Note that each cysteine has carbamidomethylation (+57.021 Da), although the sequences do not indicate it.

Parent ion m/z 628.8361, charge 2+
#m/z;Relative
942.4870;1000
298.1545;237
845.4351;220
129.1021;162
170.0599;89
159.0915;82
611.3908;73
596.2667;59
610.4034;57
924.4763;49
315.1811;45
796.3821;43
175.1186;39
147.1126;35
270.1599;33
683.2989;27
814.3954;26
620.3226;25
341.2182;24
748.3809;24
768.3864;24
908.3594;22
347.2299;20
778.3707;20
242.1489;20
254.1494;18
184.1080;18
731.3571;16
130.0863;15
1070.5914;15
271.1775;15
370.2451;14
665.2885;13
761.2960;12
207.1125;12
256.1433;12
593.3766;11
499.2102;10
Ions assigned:
m/z 147.1126: y1
m/z 347.2299: y3
m/z 620.3226: y6
m/z 748.3809: y7
m/z 845.4351: y8
m/z 942.4870: y9
m/z 1070.5914: y10
m/z 315.1811: b2
m/z 129.1021: y1-H2O
m/z 130.0863: y1-NH3
m/z 731.3571: y7-NH3
m/z 924.4763: y9-H2O
m/z 298.1545: b2-NH3
m/z 499.2102: PQGTD internal
m/z 596.2667: PPQGTD internal
m/z 159.0915: imm(W)
Call: WKPPQGTDSIK, firm
Modifications: none
Calculated monoisotopic mass: 1255.6561 Da
Error: +1.2 ppm
Share of listed intensity explained: 76%
Backbone bonds with an ion: 7 of 10
Residues the ladder does not order: G6-D8, S9-I10

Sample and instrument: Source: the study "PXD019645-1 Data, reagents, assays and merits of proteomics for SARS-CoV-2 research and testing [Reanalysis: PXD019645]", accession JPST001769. Proteins were digested with trypsin. Run on Orbitrap Fusion Lumos.